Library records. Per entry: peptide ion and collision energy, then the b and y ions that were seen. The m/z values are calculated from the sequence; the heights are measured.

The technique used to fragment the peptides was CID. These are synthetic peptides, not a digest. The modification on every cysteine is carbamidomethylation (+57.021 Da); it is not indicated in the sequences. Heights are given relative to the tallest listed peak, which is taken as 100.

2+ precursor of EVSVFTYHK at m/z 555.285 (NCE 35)
productMz:229.118 | y:13 | ann:b_2
productMz:284.172 | y:5 | ann:y_2
productMz:316.150 | y:4 | ann:b_3
productMz:348.179 | y:2 | ann:y_5^2
productMz:397.713 | y:33 | ann:y_6^2
productMz:415.219 | y:3 | ann:b_4
productMz:441.229 | y:63 | ann:y_7^2
productMz:447.235 | y:14 | ann:y_3
productMz:482.232 | y:1 | ann:b_8^2
productMz:490.764 | y:16 | ann:y_8^2
productMz:548.283 | y:39 | ann:y_4
productMz:695.351 | y:95 | ann:y_5
productMz:794.420 | y:18 | ann:y_6
productMz:826.398 | y:1 | ann:b_7
productMz:881.452 | y:100 | ann:y_7
productMz:963.457 | y:13 | ann:b_8

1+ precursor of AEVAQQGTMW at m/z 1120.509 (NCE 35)
productMz:494.207 | y:1 | ann:y_4
productMz:499.251 | y:4 | ann:b_5
productMz:622.265 | y:16 | ann:y_5
productMz:627.310 | y:13 | ann:b_6
productMz:684.331 | y:5 | ann:b_7
productMz:750.324 | y:18 | ann:y_6
productMz:785.379 | y:20 | ann:b_8
productMz:821.361 | y:10 | ann:y_7
productMz:916.419 | y:100 | ann:b_9
productMz:920.429 | y:7 | ann:y_8

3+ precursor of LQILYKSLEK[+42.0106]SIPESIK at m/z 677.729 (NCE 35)
productMz:242.150 | y:12 | ann:b_2
productMz:347.229 | y:6 | ann:y_3
productMz:355.234 | y:10 | ann:b_3
productMz:468.318 | y:4 | ann:b_4
productMz:472.277 | y:4 | ann:y_8^2
productMz:476.271 | y:2 | ann:y_4
productMz:536.798 | y:5 | ann:y_9^2
productMz:573.324 | y:46 | ann:y_5
productMz:593.340 | y:3 | ann:y_10^2
productMz:629.874 | y:5 | ann:b_10^2
productMz:631.381 | y:4 | ann:b_5
productMz:636.856 | y:4 | ann:y_11^2
productMz:686.408 | y:5 | ann:y_6
productMz:700.903 | y:3 | ann:y_12^2
productMz:729.932 | y:8 | ann:b_12^2
productMz:759.476 | y:2 | ann:b_6
productMz:773.440 | y:19 | ann:y_7
productMz:778.458 | y:2 | ann:b_13^2
productMz:782.435 | y:21 | ann:y_13^2
productMz:838.977 | y:48 | ann:y_14^2
productMz:842.980 | y:12 | ann:b_14^2
productMz:846.508 | y:1 | ann:b_7
productMz:886.496 | y:7 | ann:b_15^2
productMz:895.519 | y:100 | ann:y_15^2
productMz:943.038 | y:7 | ann:b_16^2
productMz:943.546 | y:9 | ann:y_8
productMz:959.592 | y:4 | ann:b_8
productMz:1072.589 | y:1 | ann:y_9
productMz:1088.635 | y:3 | ann:b_9

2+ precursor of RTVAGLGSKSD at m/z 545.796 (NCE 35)
productMz:221.077 | y:9 | ann:y_2
productMz:258.156 | y:1 | ann:b_2
productMz:332.169 | y:1 | ann:y_7^2
productMz:349.172 | y:10 | ann:y_3
productMz:357.224 | y:7 | ann:b_3
productMz:428.262 | y:13 | ann:b_4
productMz:436.204 | y:12 | ann:y_4
productMz:479.277 | y:81 | ann:b_10^2
productMz:485.283 | y:10 | ann:b_5
productMz:493.225 | y:14 | ann:y_5
productMz:598.367 | y:48 | ann:b_6
productMz:606.309 | y:2 | ann:y_6
productMz:655.389 | y:41 | ann:b_7
productMz:663.331 | y:7 | ann:y_7
productMz:734.368 | y:5 | ann:y_8
productMz:742.421 | y:100 | ann:b_8
productMz:870.516 | y:44 | ann:b_9
productMz:934.484 | y:2 | ann:y_10

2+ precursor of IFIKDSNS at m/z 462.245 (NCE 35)
productMz:220.093 | y:1 | ann:y_2
productMz:261.160 | y:50 | ann:b_2
productMz:374.244 | y:8 | ann:b_3
productMz:405.703 | y:5 | ann:y_7^2
productMz:409.724 | y:12 | ann:b_7^2
productMz:422.152 | y:2 | ann:y_4
productMz:550.247 | y:15 | ann:y_5
productMz:663.331 | y:100 | ann:y_6
productMz:704.398 | y:2 | ann:b_6
productMz:810.399 | y:9 | ann:y_7
productMz:818.441 | y:7 | ann:b_7

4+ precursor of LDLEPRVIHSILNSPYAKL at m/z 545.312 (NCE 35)
productMz:229.118 | y:12 | ann:b_2
productMz:260.197 | y:2 | ann:y_2
productMz:296.179 | y:30 | ann:y_5^2
productMz:331.234 | y:5 | ann:y_3
productMz:339.695 | y:7 | ann:y_6^2
productMz:342.202 | y:4 | ann:b_3
productMz:358.542 | y:3 | ann:b_9^3
productMz:387.552 | y:3 | ann:b_10^3
productMz:414.900 | y:2 | ann:y_11^3
productMz:425.247 | y:8 | ann:b_11^3
productMz:453.258 | y:4 | ann:y_8^2
productMz:462.942 | y:9 | ann:b_12^3
productMz:468.779 | y:2 | ann:b_8^2
productMz:471.245 | y:11 | ann:b_4
productMz:494.297 | y:10 | ann:y_4
productMz:500.956 | y:16 | ann:b_13^3
productMz:529.967 | y:29 | ann:b_14^3
productMz:537.309 | y:6 | ann:b_9^2
productMz:553.316 | y:1 | ann:y_10^2
productMz:562.318 | y:2 | ann:b_15^3
productMz:570.002 | y:44 | ann:y_15^3
productMz:580.825 | y:3 | ann:b_10^2
productMz:591.350 | y:33 | ann:y_5
productMz:613.016 | y:8 | ann:y_16^3
productMz:621.846 | y:1 | ann:y_11^2
productMz:637.367 | y:10 | ann:b_11^2
productMz:640.351 | y:4 | ann:b_17^3
productMz:650.711 | y:100 | ann:y_17^3
productMz:678.382 | y:6 | ann:y_6
productMz:683.049 | y:20 | ann:b_18^3
productMz:689.053 | y:56 | ann:y_18^3
productMz:693.909 | y:12 | ann:b_12^2
productMz:724.399 | y:2 | ann:b_6
productMz:727.922 | y:1 | ann:y_13^2
productMz:750.930 | y:40 | ann:b_13^2
productMz:792.425 | y:7 | ann:y_7
productMz:794.446 | y:31 | ann:b_14^2
productMz:854.499 | y:1 | ann:y_15^2
productMz:905.509 | y:4 | ann:y_8
productMz:924.504 | y:4 | ann:b_16^2
productMz:960.023 | y:4 | ann:b_17^2

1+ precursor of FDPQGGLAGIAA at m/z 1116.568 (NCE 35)
productMz:715.341 | y:9 | ann:b_7
productMz:786.378 | y:17 | ann:b_8
productMz:843.400 | y:9 | ann:b_9
productMz:854.473 | y:25 | ann:y_10
productMz:956.484 | y:100 | ann:b_10
productMz:1027.521 | y:51 | ann:b_11

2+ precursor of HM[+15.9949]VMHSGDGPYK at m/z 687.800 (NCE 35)
productMz:285.102 | y:17 | ann:b_2
productMz:310.176 | y:2 | ann:y_2
productMz:384.170 | y:5 | ann:b_3
productMz:407.229 | y:6 | ann:y_3
productMz:430.698 | y:3 | ann:y_8^2
productMz:456.179 | y:3 | ann:b_8^2
productMz:464.250 | y:100 | ann:y_4
productMz:515.211 | y:15 | ann:b_4
productMz:533.216 | y:7 | ann:b_10^2
productMz:545.753 | y:2 | ann:y_10^2
productMz:579.277 | y:3 | ann:y_5
productMz:614.747 | y:22 | ann:b_11^2
productMz:619.271 | y:84 | ann:y_11^2
productMz:636.299 | y:7 | ann:y_6
productMz:652.269 | y:14 | ann:b_5
productMz:723.331 | y:22 | ann:y_7
productMz:739.301 | y:4 | ann:b_6
productMz:796.323 | y:5 | ann:b_7
productMz:860.390 | y:23 | ann:y_8
productMz:911.350 | y:91 | ann:b_8
productMz:968.371 | y:5 | ann:b_9
productMz:991.430 | y:32 | ann:y_9
productMz:1090.499 | y:63 | ann:y_10
productMz:1228.487 | y:6 | ann:b_11
productMz:1237.534 | y:8 | ann:y_11

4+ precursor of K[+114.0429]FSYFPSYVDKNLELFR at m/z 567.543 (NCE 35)
productMz:322.187 | y:3 | ann:y_2
productMz:378.549 | y:1 | ann:y_9^3
productMz:390.214 | y:4 | ann:b_2
productMz:394.192 | y:10 | ann:b_5^2
productMz:432.903 | y:7 | ann:y_10^3
productMz:435.271 | y:12 | ann:y_3
productMz:442.719 | y:3 | ann:b_6^2
productMz:460.272 | y:6 | ann:y_7^2
productMz:477.246 | y:4 | ann:b_3
productMz:486.235 | y:9 | ann:b_7^2
productMz:494.265 | y:100 | ann:y_12^3
productMz:517.785 | y:15 | ann:y_8^2
productMz:530.924 | y:2 | ann:b_12^3
productMz:597.642 | y:1 | ann:y_14^3
productMz:611.633 | y:8 | ann:b_14^3
productMz:617.301 | y:4 | ann:b_9^2
productMz:626.653 | y:1 | ann:y_15^3
productMz:640.309 | y:27 | ann:b_4
productMz:648.851 | y:23 | ann:y_10^2
productMz:674.814 | y:1 | ann:b_10^2
productMz:677.398 | y:3 | ann:y_5
productMz:692.367 | y:17 | ann:y_11^2
productMz:698.351 | y:30 | ann:b_16^3
productMz:738.862 | y:2 | ann:b_11^2
productMz:740.893 | y:35 | ann:y_12^2
productMz:787.377 | y:52 | ann:b_5
productMz:791.441 | y:4 | ann:y_6
productMz:795.883 | y:7 | ann:b_12^2
productMz:852.425 | y:2 | ann:b_13^2
productMz:916.946 | y:2 | ann:b_14^2
productMz:971.462 | y:2 | ann:b_7